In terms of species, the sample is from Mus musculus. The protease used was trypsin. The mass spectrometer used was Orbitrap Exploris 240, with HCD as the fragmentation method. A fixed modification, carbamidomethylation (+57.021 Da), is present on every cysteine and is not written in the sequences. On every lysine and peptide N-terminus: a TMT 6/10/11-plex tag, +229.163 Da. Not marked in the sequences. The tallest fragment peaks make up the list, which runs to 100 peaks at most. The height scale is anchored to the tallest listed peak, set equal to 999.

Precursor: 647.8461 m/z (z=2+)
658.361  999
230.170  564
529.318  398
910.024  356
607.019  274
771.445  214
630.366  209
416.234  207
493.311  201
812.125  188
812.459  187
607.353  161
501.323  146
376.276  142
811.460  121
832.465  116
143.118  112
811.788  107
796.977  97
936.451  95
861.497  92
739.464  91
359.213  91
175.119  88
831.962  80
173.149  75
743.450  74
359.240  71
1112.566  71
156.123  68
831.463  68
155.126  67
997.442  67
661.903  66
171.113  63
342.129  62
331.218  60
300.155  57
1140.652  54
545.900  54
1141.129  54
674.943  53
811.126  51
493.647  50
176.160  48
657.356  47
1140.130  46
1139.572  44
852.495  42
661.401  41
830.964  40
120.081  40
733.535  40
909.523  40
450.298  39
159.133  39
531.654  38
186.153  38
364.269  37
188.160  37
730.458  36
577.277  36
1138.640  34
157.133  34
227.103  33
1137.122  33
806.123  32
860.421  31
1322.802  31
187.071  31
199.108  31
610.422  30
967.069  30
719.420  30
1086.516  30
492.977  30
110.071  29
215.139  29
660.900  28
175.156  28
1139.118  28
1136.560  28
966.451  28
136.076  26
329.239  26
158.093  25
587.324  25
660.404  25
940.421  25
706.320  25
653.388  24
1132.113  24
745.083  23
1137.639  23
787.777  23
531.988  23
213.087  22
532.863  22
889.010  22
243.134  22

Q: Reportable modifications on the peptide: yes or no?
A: None to report.

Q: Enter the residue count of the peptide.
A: 9 residues long.

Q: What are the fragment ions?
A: y1+ +R 175.119; y3+ +LA 359.240; y8+ 966.451; b1+ +V 329.239; b3+ +EE 587.324; b4+ +A 658.361; b6+ +YD 936.451; y1-NH3+ 158.093; a4+ 630.366; immonium Y 136.076; intact tag 230.170

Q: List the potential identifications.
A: VEEAYDLAR (0.95)

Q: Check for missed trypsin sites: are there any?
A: It has none.

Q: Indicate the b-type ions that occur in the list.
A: b1, b3, b4 and b6.